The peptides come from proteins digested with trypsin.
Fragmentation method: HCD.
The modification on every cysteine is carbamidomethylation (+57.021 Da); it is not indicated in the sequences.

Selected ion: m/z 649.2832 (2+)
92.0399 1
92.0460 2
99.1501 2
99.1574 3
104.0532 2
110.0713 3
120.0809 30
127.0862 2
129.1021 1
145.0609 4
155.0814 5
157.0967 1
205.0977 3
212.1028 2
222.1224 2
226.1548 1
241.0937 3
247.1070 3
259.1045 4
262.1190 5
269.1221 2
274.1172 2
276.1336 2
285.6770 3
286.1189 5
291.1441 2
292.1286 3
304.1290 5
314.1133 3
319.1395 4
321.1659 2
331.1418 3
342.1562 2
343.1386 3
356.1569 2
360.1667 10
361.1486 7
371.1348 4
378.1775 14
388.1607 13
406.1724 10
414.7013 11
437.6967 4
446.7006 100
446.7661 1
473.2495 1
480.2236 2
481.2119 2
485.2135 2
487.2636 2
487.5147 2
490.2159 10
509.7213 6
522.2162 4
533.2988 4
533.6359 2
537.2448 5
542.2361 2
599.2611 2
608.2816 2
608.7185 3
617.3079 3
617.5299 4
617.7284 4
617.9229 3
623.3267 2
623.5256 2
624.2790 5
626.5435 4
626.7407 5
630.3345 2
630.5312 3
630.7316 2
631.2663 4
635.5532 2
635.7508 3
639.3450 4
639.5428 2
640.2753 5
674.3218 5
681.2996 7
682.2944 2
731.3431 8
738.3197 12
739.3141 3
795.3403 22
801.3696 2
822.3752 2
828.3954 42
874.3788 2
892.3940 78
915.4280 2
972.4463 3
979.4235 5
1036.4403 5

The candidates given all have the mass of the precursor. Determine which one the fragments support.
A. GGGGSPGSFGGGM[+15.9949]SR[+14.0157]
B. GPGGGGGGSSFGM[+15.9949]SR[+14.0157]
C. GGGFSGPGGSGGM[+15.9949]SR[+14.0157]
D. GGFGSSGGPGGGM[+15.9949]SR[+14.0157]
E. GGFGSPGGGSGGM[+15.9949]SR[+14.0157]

Option E. Matched ions (b and y): 2 for A, 5 for B, 11 for C, 10 for D and 14 for E.

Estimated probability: 99%
Assignments:
immonium M	104.0532
immonium F	120.0809
internal-PG-CO	127.0862
internal-GS	145.0609
internal-PG	155.0814
internal-GF	205.0977
internal-PGG	212.1028
internal-GGGS	259.1045
b3	262.1190
internal-PGGG	269.1221
internal-FGS-H2O	274.1172
a4	291.1441
internal-FGS	292.1286
b4	319.1395
internal-PGGGS	356.1569
y8-NH3++	361.1486
a5	378.1775
b5-H2O	388.1607
b5	406.1724
y10-CH4SO++	414.7013
y10-H2O++	437.6967
y10++	446.7006
y5-CH4SO	473.2495
y4	480.2236
y11-H2O++	481.2119
b6-H2O	485.2135
y11++	490.2159
y12-H2O++	509.7213
y5	537.2448
b7-H2O	542.2361
b8-H2O	599.2611
y6	624.2790
parent-H2O++	640.2753
y8-CH4SO	674.3218
y7	681.2996
y9-CH4SO	731.3431
y8	738.3197
y9	795.3403
y10-CH4SO	828.3954
y10-H2O	874.3788
y10	892.3940
y11-CH4SO	915.4280
y12-CH4SO	972.4463
y11	979.4235
y12	1036.4403